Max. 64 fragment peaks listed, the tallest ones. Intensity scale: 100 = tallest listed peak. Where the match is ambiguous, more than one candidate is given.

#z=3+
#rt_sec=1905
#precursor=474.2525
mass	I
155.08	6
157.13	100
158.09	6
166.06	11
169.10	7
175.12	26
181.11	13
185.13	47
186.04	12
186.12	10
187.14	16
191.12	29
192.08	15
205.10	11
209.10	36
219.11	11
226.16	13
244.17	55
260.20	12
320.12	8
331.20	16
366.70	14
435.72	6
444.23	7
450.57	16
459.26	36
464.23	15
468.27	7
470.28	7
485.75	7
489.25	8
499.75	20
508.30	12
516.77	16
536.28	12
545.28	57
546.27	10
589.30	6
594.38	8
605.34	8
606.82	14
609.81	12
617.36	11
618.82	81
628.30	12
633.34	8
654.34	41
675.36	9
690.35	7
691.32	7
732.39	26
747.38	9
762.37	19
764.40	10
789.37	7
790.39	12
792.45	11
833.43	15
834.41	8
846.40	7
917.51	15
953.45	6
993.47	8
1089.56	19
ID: LAFGDGKDK[Carbamidomethyl]TSPK
ID confidence: likely
Fragment ions: [(157.13, "a2"), (618.82, "y11++"), (545.28, "y10++"), (244.17, "y2"), (185.13, "b2"), (654.34, "y12++"), (459.26, "y8++"), (191.12, "AF-CO internal"), (732.39, "y6"), (1089.56, "y10"), (331.20, "y3"), (516.77, "y9++"), (917.51, "y8"), (366.70, "y6++"), (226.16, "y2-H2O"), (536.28, "y10-H2O++"), (609.81, "y11-H2O++"), (219.11, "AF internal"), (205.10, "FG internal"), (617.36, "y5"), (186.12, "GK internal"), (320.12, "FGD internal"), (589.30, "b11++")]

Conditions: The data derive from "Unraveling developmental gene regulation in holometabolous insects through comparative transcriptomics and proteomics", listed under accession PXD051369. The sample was taken from Bombyx mori. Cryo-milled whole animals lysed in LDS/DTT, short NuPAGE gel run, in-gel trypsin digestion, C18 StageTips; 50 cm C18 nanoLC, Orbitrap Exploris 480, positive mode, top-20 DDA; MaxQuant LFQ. Enzymatic digestion was performed using trypsin. Fragment spectra were generated by HCD and measured on Orbitrap Exploris 480.